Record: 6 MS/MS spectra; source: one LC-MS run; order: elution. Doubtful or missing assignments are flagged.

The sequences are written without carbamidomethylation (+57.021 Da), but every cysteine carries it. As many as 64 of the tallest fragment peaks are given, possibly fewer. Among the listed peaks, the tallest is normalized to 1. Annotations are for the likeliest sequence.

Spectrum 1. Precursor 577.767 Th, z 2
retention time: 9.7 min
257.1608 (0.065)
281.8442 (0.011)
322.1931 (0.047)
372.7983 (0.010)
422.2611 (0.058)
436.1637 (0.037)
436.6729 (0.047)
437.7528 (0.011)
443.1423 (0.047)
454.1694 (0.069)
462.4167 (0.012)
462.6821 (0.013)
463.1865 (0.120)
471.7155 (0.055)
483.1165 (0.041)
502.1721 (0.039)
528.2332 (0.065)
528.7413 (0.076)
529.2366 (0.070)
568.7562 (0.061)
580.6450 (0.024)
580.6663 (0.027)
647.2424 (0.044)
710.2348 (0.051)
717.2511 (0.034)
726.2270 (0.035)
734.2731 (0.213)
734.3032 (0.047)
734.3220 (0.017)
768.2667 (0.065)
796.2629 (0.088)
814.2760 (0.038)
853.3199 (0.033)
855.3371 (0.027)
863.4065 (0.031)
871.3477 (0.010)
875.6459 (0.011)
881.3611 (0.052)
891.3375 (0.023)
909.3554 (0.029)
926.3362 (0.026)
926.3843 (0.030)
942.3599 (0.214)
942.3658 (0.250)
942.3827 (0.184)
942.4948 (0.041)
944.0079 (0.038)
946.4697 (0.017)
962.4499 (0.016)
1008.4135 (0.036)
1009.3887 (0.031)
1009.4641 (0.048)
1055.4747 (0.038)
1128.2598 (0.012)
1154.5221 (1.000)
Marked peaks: 257.16 (y2-H2O+), 436.16 (y6++), 462.68 (y7-H2O++), 528.23 (y8++), 568.76 (precursor-H2O++), 647.24 (y4+), 717.25 (y5-NH3+), 734.27 (y5+), 853.32 (y6-H2O+), 871.35 (y6+), 942.37 (y7+), 1008.41 (b8+), 1055.47 (y8+), 1154.52 (precursor+)
Leading candidate: VIAHSEY[+79.9663]QK (confidence 0.99)

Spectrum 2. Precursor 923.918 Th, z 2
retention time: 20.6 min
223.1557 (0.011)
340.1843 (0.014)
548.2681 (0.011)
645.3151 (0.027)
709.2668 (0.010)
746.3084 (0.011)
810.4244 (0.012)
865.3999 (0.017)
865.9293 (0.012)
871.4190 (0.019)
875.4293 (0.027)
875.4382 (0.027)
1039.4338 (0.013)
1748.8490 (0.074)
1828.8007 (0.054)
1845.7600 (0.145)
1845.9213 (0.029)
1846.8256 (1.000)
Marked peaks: 223.16 (a2+), 548.27 (y5+), 645.32 (y6+), 746.31 (y14-H2O++), 871.42 (y8+), 1846.83 (precursor+)
Leading candidate: HLSTPSSVS[+79.9663]PEPQDSAK (confidence 0.25) / HLST[+79.9663]PSSVSPEPQDSAK (confidence 0.10) / HLSTPSS[+79.9663]VSPEPQDSAK (confidence 0.10) / HLS[+79.9663]TPSSVSPEPQDSAK (confidence 0.10)
The site of the modification is ambiguous.

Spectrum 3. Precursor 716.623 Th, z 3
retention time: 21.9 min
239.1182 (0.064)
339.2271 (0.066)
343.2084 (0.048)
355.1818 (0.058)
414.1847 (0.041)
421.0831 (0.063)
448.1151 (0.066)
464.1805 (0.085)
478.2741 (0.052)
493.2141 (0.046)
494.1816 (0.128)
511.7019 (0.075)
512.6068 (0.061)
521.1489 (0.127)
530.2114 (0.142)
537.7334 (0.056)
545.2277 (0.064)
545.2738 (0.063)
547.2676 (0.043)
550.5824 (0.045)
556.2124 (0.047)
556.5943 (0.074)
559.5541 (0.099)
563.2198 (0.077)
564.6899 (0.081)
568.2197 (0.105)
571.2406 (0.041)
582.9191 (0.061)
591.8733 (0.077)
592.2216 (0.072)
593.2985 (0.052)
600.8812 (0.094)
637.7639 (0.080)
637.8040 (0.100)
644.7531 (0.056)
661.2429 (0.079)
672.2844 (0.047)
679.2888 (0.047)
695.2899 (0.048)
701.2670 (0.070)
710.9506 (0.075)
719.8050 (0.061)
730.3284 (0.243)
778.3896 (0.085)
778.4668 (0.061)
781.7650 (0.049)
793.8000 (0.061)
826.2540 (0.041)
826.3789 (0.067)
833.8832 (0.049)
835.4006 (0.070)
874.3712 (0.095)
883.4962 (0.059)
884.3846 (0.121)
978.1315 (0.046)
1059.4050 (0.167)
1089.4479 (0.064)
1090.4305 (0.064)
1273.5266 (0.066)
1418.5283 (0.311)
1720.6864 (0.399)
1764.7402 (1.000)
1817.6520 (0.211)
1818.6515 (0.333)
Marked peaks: 343.21 (y3+), 414.18 (b7++), 530.21 (y9++), 545.23 (b9++), 545.27 (y5+), 661.24 (y11++), 695.29 (precursor-CH4SO+++), 701.27 (y12-NH3++), 710.95 (precursor-NH3+++), 730.33 (b6+), 1059.41 (y9+), 1089.45 (b9+), 1273.53 (b11+), 1418.53 (y12+)
Leading candidate: KDEELDPM[+15.9949]DPSSY[+79.9663]SDAPR (confidence 0.85)

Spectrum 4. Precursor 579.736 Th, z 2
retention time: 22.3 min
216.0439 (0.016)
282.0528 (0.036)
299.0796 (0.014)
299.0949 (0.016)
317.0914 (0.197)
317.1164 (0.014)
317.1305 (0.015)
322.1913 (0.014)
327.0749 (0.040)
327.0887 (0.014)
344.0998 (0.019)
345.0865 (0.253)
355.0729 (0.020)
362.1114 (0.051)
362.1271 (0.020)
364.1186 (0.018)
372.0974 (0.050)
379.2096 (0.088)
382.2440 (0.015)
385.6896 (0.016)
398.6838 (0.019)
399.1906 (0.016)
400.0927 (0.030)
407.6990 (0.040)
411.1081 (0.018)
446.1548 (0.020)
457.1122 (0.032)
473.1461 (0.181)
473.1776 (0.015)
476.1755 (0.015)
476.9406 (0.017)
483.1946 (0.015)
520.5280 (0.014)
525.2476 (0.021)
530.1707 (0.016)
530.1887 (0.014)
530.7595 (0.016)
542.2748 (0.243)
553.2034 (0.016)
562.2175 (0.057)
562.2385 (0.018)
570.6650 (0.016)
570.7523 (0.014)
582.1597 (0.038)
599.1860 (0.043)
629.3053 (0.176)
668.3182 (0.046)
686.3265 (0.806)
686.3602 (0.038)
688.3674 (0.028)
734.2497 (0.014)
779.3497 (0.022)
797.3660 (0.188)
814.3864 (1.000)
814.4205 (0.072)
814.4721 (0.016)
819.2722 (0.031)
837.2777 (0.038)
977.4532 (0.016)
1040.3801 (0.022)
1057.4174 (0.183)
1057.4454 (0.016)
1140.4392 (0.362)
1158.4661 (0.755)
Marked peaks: 216.04 (imm Y(ph)), 317.09 (a2+), 322.19 (y2+), 327.07 (b2-H2O+), 344.10 (Y[+79.9663]Q-CO internal), 345.09 (b2+), 372.10 (Y[+79.9663]Q internal), 379.21 (y3+), 407.70 (y7++), 473.15 (b3+), 525.25 (y4-NH3+), 530.17 (b4+), 542.27 (y4+), 599.19 (b5-H2O+), 629.31 (y5+), 668.32 (y6-H2O+), 686.33 (y6+), 797.37 (y7-NH3+), 814.39 (y7+), 819.27 (b7-H2O+), 837.28 (b7+), 1040.38 (y8-NH3+), 1057.42 (y8+), 1158.47 (precursor+)
Leading candidate: TY[+79.9663]QGSYGFR (confidence 0.99)

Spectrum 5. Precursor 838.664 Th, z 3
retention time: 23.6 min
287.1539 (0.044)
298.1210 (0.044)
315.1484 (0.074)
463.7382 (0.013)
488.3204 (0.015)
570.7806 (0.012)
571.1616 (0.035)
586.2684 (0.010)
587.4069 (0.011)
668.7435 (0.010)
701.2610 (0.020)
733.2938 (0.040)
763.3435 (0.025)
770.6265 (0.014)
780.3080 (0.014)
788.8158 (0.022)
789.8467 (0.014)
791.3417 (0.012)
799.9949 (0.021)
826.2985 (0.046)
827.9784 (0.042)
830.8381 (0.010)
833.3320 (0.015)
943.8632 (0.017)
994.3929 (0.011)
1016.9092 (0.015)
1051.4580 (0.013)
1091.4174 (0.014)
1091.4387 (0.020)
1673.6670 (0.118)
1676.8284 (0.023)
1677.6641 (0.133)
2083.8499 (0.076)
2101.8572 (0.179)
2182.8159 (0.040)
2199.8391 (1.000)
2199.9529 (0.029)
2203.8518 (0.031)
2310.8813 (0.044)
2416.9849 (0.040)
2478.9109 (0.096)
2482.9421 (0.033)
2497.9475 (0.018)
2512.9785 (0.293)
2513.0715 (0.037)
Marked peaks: 287.15 (a2+), 298.12 (b2-NH3+), 315.15 (b2+), 488.32 (y4+), 701.26 (PDTEEE internal), 943.86 (y15++), 994.39 (y16++), 1051.46 (y18-H3PO4++), 1091.42 (y18-H2O++), 2101.86 (y18-H3PO4+), 2182.82 (y18-NH3+), 2199.84 (y18+), 2310.88 (y19-NH3+)
Leading candidate: WQPDTEEEY[+79.9663]EDSS[+79.9663]GNVVNKK (confidence 0.25) / WQPDTEEEY[+79.9663]EDS[+79.9663]SGNVVNKK (confidence 0.20) / WQPDTEEEYEDS[+79.9663]S[+79.9663]GNVVNKK (confidence 0.10)
The site of the modification is ambiguous.

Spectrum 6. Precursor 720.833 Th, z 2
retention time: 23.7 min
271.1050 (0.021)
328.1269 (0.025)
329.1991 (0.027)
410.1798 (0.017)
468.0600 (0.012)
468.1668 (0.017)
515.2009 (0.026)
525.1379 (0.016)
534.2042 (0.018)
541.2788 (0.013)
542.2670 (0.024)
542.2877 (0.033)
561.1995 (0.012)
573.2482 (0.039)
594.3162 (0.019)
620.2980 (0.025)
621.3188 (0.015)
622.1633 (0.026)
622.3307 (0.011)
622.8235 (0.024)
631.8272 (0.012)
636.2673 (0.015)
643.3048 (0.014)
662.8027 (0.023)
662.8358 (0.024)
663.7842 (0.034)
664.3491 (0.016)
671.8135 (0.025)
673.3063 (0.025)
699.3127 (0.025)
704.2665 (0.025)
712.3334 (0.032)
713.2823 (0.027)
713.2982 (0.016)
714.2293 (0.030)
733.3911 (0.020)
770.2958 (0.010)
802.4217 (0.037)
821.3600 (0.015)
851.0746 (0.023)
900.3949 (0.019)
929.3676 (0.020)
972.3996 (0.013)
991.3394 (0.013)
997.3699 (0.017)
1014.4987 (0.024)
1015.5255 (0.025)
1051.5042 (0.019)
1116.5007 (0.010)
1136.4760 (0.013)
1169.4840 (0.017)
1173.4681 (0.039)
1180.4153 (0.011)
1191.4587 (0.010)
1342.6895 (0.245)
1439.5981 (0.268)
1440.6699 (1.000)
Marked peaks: 329.20 (y3+), 541.28 (y5+), 712.33 (precursor-NH3++), 733.39 (b7+), 802.42 (b8-H3PO4+), 821.36 (y7+), 900.39 (b8+), 1014.50 (b10-H3PO4+), 1169.48 (b11+), 1440.67 (precursor+)
Leading candidate: RPPGPDLS[+79.9663]PDGPR (confidence 0.90)

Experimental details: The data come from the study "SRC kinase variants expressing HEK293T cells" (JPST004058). The biological material was derived from Homo sapiens. The sample: strain: HEK293T; material: cell lysate; extract: TiO2 phosphopeptide enrichment. Enzymatic digestion was performed using trypsin.